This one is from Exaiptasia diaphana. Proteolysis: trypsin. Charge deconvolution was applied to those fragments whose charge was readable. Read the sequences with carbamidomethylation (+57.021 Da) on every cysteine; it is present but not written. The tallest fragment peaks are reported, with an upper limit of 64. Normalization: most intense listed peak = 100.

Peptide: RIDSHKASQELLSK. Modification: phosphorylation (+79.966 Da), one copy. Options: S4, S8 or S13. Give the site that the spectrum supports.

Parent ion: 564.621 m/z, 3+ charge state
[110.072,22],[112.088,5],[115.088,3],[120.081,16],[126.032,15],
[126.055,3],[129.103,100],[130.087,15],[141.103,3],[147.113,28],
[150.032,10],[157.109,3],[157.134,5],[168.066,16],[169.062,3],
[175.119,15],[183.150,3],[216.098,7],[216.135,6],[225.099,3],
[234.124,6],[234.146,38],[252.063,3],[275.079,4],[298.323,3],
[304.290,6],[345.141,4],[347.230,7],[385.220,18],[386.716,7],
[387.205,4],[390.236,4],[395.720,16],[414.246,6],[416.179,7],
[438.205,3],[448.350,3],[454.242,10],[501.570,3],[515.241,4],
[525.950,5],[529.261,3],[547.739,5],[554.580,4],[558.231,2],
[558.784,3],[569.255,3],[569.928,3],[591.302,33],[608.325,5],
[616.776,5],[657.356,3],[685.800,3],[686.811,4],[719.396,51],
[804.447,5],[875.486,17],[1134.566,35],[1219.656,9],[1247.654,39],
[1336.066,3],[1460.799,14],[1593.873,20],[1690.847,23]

The modification must be on S4, not on S8, to fit b5^2 at 345.141, y7 at 804.447 and y8 at 875.486. Ion evidence (y2 at 234.146, y3 at 347.230 and y8 at 875.486) fits S4, not S13. The modification resides on S4; written in full, RIDS[+79.9663]HKASQELLSK.

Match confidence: high
Ion assignments:
Imm-H: 110.072
Imm-R-NH3: 112.088
y1-H2O: 129.103
y1-NH3: 130.087
y1: 147.113
SQ internal: 216.098
y2-H2O: 216.135
y2: 234.146
b5^2: 345.141
y3: 347.230
b3: 385.220
b7-H3PO4^2: 395.720
ASQE internal: 416.179
b4-H3PO4: 454.242
b5-H3PO4: 591.302
b10^2: 616.776
b6-H3PO4: 719.396
y7: 804.447
y8: 875.486
b10-H3PO4: 1134.566
b11-H3PO4: 1247.654